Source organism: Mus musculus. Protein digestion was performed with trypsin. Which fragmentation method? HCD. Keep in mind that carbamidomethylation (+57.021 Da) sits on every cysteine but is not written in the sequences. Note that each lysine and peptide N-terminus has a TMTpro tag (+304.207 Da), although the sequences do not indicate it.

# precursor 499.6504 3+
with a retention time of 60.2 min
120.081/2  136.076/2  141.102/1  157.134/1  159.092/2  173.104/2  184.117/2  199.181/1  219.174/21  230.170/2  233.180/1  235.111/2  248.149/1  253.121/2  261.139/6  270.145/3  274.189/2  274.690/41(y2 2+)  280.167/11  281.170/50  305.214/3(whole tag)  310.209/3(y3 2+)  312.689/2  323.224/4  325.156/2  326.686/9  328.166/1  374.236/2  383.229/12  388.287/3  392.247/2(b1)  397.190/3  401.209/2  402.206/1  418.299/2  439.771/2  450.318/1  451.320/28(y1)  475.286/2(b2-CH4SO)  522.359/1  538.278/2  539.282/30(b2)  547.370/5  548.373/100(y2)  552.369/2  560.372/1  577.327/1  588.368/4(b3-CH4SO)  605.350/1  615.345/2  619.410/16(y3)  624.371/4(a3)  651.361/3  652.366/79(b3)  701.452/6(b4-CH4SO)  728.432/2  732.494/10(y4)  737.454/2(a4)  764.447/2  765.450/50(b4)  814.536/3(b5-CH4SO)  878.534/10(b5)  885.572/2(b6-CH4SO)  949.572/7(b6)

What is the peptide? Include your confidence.
SM(+15.99)LLLAPK, 99%